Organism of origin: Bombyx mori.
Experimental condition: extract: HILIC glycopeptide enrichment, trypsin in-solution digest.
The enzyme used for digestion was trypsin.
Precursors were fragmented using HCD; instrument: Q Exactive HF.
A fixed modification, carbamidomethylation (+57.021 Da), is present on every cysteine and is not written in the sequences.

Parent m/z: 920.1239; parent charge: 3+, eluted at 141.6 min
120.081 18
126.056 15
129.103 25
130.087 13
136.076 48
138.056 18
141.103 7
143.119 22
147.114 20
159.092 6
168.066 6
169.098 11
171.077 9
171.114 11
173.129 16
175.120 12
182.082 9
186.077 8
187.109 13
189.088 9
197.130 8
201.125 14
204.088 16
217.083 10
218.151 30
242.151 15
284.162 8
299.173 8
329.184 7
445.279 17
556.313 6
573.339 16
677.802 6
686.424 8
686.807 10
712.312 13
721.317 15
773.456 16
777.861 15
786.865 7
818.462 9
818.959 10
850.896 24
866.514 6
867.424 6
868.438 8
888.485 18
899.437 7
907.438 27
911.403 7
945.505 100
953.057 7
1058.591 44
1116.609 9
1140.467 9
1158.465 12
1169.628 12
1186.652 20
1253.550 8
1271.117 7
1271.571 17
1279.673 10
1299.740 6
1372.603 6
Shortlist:
* GIQSVEHCCSITSLQLGDSIQNIAK (firm)
Molecular formula: C114H192N34O41S2
Calculated monoisotopic mass: 2757.3426 Da
Precursor error: +2.6 ppm
Explained intensity: 67%
Observed mass: 2757.350 Da
Order not fixed by the main ion series: G1-I2, S4-C8, C9-S10, I11-T12, N22-I23
Interpreted peaks: y1-H2O at 129.103, y1-NH3 at 130.087, a2 at 143.119, y1 at 147.114, int SV-H2O at 169.098, int TS-H2O at 171.077, b2 at 171.114, int SV at 187.109, int TS at 189.088, y2-NH3 at 201.125, y2 at 218.151, int IQ at 242.151, b3 at 299.173, int IQS at 329.184, y4 at 445.279, y5-NH3 at 556.313, y5 at 573.339, b12-H2O^2 at 677.802, y6 at 686.424, b12^2 at 686.807, b13-H2O^2 at 721.317, y7 at 773.456, b14-H2O^2 at 777.861, b14^2 at 786.865, b15^2 at 850.896, y8 at 888.485, b16^2 at 907.438, b8 at 911.403, y9 at 945.505, y10 at 1058.591, b10-H2O at 1140.467, b10 at 1158.465, y11-NH3 at 1169.628, y11 at 1186.652, b11-H2O at 1253.550, b23^2 at 1271.117, y12 at 1299.740, b12 at 1372.603